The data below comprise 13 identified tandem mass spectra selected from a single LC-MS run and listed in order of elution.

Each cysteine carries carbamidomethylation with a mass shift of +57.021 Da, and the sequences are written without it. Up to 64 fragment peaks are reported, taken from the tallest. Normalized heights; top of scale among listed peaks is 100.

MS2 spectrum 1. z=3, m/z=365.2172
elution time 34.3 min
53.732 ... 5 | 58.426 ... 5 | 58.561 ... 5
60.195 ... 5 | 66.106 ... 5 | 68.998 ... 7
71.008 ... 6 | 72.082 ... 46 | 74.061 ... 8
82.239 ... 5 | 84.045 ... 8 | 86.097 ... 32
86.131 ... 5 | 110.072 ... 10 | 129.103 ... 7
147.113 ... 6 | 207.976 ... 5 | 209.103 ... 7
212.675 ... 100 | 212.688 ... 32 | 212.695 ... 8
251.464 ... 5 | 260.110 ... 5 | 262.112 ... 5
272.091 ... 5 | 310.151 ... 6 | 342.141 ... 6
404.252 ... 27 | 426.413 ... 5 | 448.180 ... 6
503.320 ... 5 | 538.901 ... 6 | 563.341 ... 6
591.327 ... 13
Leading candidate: TAHPALVSGIK
Est. probability: 0.90
Mass error: +0.6 ppm; Intensity explained: 38%; Bonds covered: 4 of 10; Residues whose order the peaks leave open: T1-H3, P4-L6, S8-I10
Explained peaks:
147.11: y1
74.06: y1++
404.25: y4
503.32: y5
310.15: b3
591.33: b6
129.10: y1-H2O
72.08: immonium V
86.10: immonium L/I
110.07: immonium H

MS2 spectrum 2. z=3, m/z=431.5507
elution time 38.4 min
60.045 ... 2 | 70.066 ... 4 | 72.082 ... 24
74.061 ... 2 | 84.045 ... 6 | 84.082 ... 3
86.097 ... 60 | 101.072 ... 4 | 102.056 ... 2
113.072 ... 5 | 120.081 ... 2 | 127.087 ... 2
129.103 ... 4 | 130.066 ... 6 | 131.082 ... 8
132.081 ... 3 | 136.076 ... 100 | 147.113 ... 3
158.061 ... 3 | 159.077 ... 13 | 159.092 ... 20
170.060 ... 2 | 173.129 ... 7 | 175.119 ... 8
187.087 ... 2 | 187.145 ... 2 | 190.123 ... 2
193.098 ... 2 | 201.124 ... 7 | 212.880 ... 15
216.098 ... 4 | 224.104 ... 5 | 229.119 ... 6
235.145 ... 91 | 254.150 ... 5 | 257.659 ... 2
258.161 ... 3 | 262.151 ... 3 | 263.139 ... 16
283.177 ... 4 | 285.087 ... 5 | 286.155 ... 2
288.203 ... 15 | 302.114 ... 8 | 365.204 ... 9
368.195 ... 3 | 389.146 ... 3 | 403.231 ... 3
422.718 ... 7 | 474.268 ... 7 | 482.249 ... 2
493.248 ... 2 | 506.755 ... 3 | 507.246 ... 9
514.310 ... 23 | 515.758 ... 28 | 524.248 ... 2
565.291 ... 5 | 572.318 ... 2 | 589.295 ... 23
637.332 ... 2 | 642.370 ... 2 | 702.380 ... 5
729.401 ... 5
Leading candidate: YVWDSQPNKR
Est. probability: 0.99
Mass error: -0.5 ppm; Intensity explained: 61%; Bonds covered: 7 of 9; Residues whose order the peaks leave open: P7-K9
Explained peaks:
175.12: y1
514.31: y4
257.66: y4++
642.37: y5
729.40: y6
365.20: y6++
422.72: y7++
515.76: y8++
565.29: y9++
263.14: b2
506.76: y8-H2O++
507.25: y8-NH3++
235.15: a2
216.10: int SQ
258.16: int VW-CO
286.16: int VW
302.11: int WD
389.15: int WDS
60.05: immonium S
70.07: immonium P
72.08: immonium V
84.05: immonium Q-NH3
84.08: immonium K-NH3
101.07: immonium Q
136.08: immonium Y
159.09: immonium W

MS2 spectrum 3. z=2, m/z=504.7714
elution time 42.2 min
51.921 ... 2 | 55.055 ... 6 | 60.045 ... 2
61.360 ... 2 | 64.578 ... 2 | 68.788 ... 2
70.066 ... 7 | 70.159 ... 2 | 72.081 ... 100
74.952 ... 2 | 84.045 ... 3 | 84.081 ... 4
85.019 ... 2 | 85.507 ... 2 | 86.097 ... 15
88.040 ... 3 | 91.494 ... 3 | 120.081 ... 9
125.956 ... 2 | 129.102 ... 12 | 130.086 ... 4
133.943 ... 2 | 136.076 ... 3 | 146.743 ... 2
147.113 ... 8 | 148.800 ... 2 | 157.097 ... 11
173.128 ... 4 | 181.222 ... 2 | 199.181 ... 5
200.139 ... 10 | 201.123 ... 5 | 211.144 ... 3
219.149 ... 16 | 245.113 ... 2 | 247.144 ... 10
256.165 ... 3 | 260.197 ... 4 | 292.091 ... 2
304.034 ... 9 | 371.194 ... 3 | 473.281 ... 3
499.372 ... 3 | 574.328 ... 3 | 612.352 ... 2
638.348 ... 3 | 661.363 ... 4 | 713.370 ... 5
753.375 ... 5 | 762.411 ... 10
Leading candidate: VGVDQVTYK
Est. probability: 0.95
Mass error: -0.5 ppm; Intensity explained: 51%; Bonds covered: 4 of 8; Residues whose order the peaks leave open: V1-G2, Q5-Y8
Explained peaks:
147.11: y1
638.35: y5
753.38: y6
157.10: b2
256.17: b3
371.19: b4
130.09: y1-NH3
129.10: a2
173.13: int VT-CO
201.12: int VT
72.08: immonium V
84.05: immonium Q-NH3
84.08: immonium K-NH3
88.04: immonium D
136.08: immonium Y
Further peaks fit a co-eluting peptide: VFTSTLQGR (2+, m/z 504.78): b2 247.14, y4 473.28, y5 574.33, y6 661.36, y7 762.41

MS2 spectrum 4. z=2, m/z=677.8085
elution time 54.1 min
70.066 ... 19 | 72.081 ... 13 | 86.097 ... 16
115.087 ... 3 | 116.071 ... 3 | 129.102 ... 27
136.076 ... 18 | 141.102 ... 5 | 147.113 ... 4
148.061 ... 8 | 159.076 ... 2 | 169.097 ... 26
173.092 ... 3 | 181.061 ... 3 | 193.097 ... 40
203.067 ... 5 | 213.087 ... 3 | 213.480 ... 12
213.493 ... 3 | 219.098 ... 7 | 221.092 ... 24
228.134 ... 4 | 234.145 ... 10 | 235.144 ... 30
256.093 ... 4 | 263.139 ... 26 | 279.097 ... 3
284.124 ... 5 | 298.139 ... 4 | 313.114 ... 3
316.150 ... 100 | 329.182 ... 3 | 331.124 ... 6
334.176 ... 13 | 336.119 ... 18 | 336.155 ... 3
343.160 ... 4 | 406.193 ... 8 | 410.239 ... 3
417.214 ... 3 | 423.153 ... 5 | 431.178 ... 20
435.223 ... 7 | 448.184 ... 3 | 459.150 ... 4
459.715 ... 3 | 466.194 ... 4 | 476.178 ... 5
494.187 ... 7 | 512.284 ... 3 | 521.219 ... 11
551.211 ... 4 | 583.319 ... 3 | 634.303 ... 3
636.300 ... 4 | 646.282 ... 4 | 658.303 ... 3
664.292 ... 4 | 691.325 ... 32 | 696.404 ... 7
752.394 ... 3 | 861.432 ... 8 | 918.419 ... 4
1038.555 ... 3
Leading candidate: GYDSAGIGIDGDSK
Est. probability: 0.99
Mass error: -1.8 ppm; Intensity explained: 42%; Bonds covered: 11 of 13; Residues whose order the peaks leave open: G1-Y2, G11-D12
Explained peaks:
147.11: y1
234.15: y2
406.19: y4
521.22: y5
634.30: y6
691.33: y7
861.43: y9
221.09: b2
336.12: b3
423.15: b4
494.19: b5
551.21: b6
664.29: b7
129.10: y1-H2O
476.18: b5-H2O
646.28: b7-H2O
193.10: a2
466.19: a5
636.30: a7
228.13: int GIG
329.18: int SAGI
331.12: int DSAG
343.16: int GIDG
86.10: immonium L/I
136.08: immonium Y

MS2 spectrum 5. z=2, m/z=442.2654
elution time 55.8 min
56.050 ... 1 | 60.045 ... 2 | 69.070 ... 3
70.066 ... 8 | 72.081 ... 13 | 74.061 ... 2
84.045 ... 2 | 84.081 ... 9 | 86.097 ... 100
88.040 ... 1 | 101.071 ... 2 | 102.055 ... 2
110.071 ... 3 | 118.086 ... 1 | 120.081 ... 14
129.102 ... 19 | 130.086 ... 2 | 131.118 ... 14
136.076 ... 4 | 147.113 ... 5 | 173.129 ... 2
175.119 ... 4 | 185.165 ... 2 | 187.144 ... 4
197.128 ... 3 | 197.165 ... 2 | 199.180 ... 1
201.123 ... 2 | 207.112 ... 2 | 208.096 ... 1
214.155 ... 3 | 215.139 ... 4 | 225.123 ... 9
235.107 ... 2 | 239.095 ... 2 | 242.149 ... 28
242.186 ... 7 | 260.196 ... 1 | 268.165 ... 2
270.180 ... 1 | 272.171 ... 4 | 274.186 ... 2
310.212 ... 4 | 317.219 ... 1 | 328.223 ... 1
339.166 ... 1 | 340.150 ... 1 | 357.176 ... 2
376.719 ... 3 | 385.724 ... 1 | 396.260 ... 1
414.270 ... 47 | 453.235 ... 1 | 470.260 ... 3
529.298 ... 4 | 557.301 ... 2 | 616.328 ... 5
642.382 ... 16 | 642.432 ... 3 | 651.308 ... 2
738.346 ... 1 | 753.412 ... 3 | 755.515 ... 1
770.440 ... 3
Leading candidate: IQIDPGLK
Est. probability: 0.99
Mass error: -1.4 ppm; Intensity explained: 70%; Bonds covered: 7 of 7; Residues whose order the peaks leave open: none
Explained peaks:
147.11: y1
260.20: y2
317.22: y3
414.27: y4
529.30: y5
642.38: y6
770.44: y7
385.72: y7++
242.15: b2
470.26: b4
129.10: y1-H2O
130.09: y1-NH3
242.19: y2-H2O
396.26: y4-H2O
753.41: y7-NH3
376.72: y7-H2O++
225.12: b2-NH3
453.24: b4-NH3
214.16: a2
268.17: int PGL
357.18: int QID
70.07: immonium P
84.05: immonium Q-NH3
84.08: immonium K-NH3
86.10: immonium L/I
88.04: immonium D
101.07: immonium Q

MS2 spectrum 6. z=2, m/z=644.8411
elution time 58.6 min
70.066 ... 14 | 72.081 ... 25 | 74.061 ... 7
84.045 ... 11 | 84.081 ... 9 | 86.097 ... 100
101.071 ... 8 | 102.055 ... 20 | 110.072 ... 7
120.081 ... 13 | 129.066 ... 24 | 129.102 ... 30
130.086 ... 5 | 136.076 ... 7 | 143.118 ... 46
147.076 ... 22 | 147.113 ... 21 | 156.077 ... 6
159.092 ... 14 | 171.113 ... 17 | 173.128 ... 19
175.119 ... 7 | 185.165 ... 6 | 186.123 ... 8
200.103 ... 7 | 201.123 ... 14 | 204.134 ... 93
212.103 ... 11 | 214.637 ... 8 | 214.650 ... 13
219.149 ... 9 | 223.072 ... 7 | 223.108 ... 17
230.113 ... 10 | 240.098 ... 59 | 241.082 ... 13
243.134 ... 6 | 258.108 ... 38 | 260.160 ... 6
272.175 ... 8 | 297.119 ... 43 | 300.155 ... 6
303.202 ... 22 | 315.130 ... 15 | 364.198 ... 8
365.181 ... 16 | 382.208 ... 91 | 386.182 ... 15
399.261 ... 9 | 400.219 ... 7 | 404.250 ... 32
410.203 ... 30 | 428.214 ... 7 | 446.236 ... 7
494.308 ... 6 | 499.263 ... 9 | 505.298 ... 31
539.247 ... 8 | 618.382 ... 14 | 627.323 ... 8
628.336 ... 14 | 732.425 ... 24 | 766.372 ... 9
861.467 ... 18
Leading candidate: EQGIENLTTVGK
Est. probability: 0.99
Mass error: +0.5 ppm; Intensity explained: 68%; Bonds covered: 10 of 11; Residues whose order the peaks leave open: E1-Q2
Explained peaks:
147.11: y1
204.13: y2
303.20: y3
404.25: y4
505.30: y5
618.38: y6
732.43: y7
861.47: y8
258.11: b2
315.13: b3
428.21: b4
129.10: y1-H2O
130.09: y1-NH3
186.12: y2-H2O
240.10: b2-H2O
241.08: b2-NH3
297.12: b3-H2O
410.20: b4-H2O
539.25: b5-H2O
766.37: b7-H2O
102.06: a1
230.11: a2
400.22: a4
143.12: int GI-CO
171.11: int GI
173.13: int TV-CO
201.12: int TV
243.13: int IE
300.16: int GIE
72.08: immonium V
74.06: immonium T
84.05: immonium E-H2O
84.08: immonium K-NH3
86.10: immonium L/I
101.07: immonium Q

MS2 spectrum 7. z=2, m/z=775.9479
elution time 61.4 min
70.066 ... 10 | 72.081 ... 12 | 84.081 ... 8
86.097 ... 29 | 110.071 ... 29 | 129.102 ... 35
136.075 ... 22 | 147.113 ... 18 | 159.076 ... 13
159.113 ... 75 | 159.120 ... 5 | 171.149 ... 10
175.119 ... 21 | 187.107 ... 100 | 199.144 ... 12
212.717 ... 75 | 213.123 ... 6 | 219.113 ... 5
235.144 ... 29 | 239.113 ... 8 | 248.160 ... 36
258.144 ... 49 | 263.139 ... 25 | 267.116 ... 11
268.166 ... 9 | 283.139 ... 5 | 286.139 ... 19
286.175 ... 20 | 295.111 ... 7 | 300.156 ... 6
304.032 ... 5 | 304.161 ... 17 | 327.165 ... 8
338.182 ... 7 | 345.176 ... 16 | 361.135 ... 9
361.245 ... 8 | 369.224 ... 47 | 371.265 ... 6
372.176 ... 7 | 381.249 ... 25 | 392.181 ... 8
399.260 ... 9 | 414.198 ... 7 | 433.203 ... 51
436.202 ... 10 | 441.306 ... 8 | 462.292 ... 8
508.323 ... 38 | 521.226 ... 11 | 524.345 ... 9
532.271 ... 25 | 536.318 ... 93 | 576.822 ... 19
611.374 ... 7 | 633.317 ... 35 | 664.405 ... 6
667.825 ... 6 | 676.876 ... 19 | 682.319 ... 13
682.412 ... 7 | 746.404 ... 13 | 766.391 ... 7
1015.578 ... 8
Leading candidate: VVSIHPSAAGGITITK
Est. probability: 0.99
Mass error: -1.0 ppm; Intensity explained: 37%; Bonds covered: 8 of 15; Residues whose order the peaks leave open: P6-I12
Explained peaks:
147.11: y1
248.16: y2
361.25: y3
462.29: y4
1015.58: y11
576.82: y12++
676.88: y14++
199.14: b2
286.18: b3
399.26: b4
536.32: b5
129.10: y1-H2O
268.17: b3-H2O
381.25: b4-H2O
171.15: a2
371.27: a4
508.32: a5
327.17: int PSAA
338.18: int SIH
70.07: immonium P
72.08: immonium V
84.08: immonium K-NH3
86.10: immonium L/I
110.07: immonium H
Further peaks fit a co-eluting peptide: SVASSDQELTVEER (2+, m/z 775.37): y1 175.12, b2 187.11, b3 258.14, y2 304.16, b4 345.18, y3 433.20, y4 532.27, y5 633.32, y6 746.40

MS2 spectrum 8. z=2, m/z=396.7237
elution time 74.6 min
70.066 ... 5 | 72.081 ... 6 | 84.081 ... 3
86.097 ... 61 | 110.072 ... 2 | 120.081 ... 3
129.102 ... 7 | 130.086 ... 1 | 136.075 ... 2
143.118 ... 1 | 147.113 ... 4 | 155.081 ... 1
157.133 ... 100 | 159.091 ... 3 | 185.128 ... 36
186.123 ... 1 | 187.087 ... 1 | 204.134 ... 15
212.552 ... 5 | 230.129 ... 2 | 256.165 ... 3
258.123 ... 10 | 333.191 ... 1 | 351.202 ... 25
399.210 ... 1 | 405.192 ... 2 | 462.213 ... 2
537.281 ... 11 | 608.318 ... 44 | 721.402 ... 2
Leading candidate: ALAWFGK
Est. probability: 0.99
Mass error: -0.2 ppm; Intensity explained: 93%; Bonds covered: 6 of 6; Residues whose order the peaks leave open: none
Explained peaks:
147.11: y1
204.13: y2
351.20: y3
537.28: y4
608.32: y5
721.40: y6
185.13: b2
256.17: b3
129.10: y1-H2O
130.09: y1-NH3
186.12: y2-H2O
333.19: y3-H2O
157.13: a2
230.13: int AW-CO
258.12: int AW
405.19: int AWF
462.21: int AWFG
84.08: immonium K-NH3
86.10: immonium L/I
120.08: immonium F
159.09: immonium W

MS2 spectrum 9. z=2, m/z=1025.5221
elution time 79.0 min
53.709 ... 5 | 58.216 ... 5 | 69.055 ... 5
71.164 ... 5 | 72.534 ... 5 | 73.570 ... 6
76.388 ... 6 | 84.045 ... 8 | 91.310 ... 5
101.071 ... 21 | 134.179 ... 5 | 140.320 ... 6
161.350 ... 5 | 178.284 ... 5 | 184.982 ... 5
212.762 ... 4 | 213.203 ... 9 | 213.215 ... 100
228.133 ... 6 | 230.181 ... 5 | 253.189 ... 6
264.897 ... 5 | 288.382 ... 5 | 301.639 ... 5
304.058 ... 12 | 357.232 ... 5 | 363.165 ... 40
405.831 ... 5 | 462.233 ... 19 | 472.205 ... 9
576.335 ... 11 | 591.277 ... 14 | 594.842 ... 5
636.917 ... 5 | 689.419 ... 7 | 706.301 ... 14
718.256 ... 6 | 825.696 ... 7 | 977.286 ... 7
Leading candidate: YAQVEDPEGTSAIIGTTAVK
Est. probability: 0.90
Mass error: +1.5 ppm; Intensity explained: 35%; Bonds covered: 6 of 19; Residues whose order the peaks leave open: Y1-Q3, P7-I13, G15-K20
Explained peaks:
576.34: y6
689.42: y7
363.17: b3
462.23: b4
591.28: b5
706.30: b6
472.21: int QVED
84.05: immonium E-H2O
101.07: immonium Q

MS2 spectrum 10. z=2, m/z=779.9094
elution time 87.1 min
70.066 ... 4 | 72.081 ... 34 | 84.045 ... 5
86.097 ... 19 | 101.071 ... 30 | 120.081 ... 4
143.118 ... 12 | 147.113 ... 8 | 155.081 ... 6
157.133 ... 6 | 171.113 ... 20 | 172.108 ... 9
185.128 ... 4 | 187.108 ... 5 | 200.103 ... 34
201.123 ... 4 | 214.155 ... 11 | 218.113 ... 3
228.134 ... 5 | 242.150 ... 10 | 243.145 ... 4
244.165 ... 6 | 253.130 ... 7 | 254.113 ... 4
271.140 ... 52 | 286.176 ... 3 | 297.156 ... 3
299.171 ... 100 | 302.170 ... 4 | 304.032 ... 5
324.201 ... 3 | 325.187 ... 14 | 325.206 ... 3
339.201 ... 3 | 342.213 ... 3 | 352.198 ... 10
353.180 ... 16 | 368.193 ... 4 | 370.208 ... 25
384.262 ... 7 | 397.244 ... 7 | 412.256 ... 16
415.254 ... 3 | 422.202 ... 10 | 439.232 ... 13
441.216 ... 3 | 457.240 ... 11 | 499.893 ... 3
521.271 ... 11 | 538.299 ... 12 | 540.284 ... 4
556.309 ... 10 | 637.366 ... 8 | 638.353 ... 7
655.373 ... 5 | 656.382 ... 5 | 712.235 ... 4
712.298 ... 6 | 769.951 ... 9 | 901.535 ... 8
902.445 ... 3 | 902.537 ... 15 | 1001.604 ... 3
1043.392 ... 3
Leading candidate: AVQIPTESFDNLPK
Est. probability: 0.90
Mass error: +0.2 ppm; Intensity explained: 41%; Bonds covered: 5 of 13; Residues whose order the peaks leave open: A1-V2, P5-L12
Explained peaks:
147.11: y1
244.17: y2
171.11: b2
299.17: b3
412.26: b4
143.12: a2
384.26: a4
325.19: int NLP
339.20: int QIP
70.07: immonium P
72.08: immonium V
84.05: immonium E-H2O
86.10: immonium L/I
101.07: immonium Q
120.08: immonium F
Further peaks fit a co-eluting peptide: QAAVSVVPSASSLVIK (2+, m/z 778.46): b2 200.10, b3 271.14, b4 370.21, b5 457.24, b6 556.31, b7 655.37, y9 901.54

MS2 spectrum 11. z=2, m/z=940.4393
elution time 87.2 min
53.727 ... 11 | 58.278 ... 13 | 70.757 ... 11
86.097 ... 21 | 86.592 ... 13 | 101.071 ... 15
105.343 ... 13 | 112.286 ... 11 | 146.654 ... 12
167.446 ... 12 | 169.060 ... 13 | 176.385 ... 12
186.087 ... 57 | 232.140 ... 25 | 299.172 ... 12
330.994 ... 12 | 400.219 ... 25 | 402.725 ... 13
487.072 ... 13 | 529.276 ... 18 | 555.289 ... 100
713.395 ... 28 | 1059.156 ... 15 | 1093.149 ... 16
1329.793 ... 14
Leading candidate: GQITFSFANPDM(ox)PPEGR
Est. probability: 0.90
Mass error: +3.7 ppm; Intensity explained: 56%; Bonds covered: 5 of 16; Residues whose order the peaks leave open: G1-Q2, F5-M12, P13-E15, G16-R17
Explained peaks:
232.14: y2
555.29: y5
186.09: b2
299.17: b3
400.22: b4
169.06: b2-NH3
529.28: b5-H2O
86.10: immonium L/I
101.07: immonium Q

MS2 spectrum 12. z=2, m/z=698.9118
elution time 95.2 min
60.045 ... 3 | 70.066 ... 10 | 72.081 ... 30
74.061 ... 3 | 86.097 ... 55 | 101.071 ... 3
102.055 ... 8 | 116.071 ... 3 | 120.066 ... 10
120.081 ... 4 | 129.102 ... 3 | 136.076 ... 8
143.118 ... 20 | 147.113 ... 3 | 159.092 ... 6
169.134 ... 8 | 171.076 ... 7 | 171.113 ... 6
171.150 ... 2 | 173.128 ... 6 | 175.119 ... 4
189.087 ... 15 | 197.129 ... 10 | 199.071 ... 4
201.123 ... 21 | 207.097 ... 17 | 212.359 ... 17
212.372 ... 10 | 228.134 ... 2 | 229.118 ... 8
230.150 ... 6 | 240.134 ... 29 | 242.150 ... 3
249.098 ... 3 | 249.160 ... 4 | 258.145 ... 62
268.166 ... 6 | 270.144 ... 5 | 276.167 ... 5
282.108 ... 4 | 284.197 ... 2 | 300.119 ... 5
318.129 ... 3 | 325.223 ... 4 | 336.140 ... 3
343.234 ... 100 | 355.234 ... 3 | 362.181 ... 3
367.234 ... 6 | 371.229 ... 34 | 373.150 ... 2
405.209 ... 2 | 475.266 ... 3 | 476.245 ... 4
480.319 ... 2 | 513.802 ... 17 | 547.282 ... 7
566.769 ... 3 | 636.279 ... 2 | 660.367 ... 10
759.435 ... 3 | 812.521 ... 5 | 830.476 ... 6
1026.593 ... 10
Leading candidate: ISGIPVAVIAAETR
Est. probability: 0.99
Mass error: +0.3 ppm; Intensity explained: 74%; Bonds covered: 11 of 13; Residues whose order the peaks leave open: I1-S2, P5-V6
Explained peaks:
175.12: y1
276.17: y2
405.21: y3
476.25: y4
547.28: y5
660.37: y6
759.44: y7
830.48: y8
1026.59: y10
513.80: y10++
201.12: b2
258.15: b3
371.23: b4
240.13: b3-H2O
173.13: a2
230.15: a3
343.23: a4
143.12: int GI-CO
169.13: int PV-CO
171.11: int GI
197.13: int PV
268.17: int GIP
284.20: int AVI
355.23: int AVIA
367.23: int GIPV
480.32: int PVAVI
60.05: immonium S
70.07: immonium P
72.08: immonium V
74.06: immonium T
86.10: immonium L/I
102.06: immonium E

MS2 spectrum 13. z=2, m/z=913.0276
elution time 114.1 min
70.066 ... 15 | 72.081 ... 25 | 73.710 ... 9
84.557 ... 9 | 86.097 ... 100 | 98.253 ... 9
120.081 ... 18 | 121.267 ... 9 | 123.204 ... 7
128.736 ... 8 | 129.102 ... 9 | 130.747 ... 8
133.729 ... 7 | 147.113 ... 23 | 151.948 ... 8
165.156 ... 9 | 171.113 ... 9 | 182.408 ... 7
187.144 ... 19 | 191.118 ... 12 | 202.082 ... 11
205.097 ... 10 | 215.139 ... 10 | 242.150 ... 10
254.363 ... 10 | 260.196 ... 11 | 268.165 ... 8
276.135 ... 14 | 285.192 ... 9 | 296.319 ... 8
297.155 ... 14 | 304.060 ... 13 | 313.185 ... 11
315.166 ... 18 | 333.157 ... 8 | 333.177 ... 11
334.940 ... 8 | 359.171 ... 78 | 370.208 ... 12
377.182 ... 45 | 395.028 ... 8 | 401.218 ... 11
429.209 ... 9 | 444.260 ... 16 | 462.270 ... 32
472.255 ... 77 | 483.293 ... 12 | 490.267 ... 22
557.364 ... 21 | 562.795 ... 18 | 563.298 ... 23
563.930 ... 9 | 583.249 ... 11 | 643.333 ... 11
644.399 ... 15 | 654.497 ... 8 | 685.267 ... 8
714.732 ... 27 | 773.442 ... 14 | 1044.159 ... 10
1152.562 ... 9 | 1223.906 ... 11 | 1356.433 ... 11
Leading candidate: NSINNGLILIESPSLIK
Est. probability: 0.99
Mass error: +2.7 ppm; Intensity explained: 26%; Bonds covered: 8 of 16; Residues whose order the peaks leave open: N1-S2, N5-I10, P13-L15
Explained peaks:
147.11: y1
260.20: y2
557.36: y5
644.40: y6
773.44: y7
202.08: b2
315.17: b3
429.21: b4
129.10: y1-H2O
297.16: b3-H2O
583.25: b6-NH3
70.07: immonium P
86.10: immonium L/I
Further peaks fit a co-eluting peptide: GFATIPLPGIDVPFHSR (2+, m/z 912.49): b2 205.10, b3 276.14, b4 377.18, b5 490.27, y5 643.33

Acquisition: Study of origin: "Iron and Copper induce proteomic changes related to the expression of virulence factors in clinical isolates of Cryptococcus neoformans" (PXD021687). Organism(s): Cryptococcus neoformans VNI. Protease: trypsin. Data were collected on Q Exactive HF.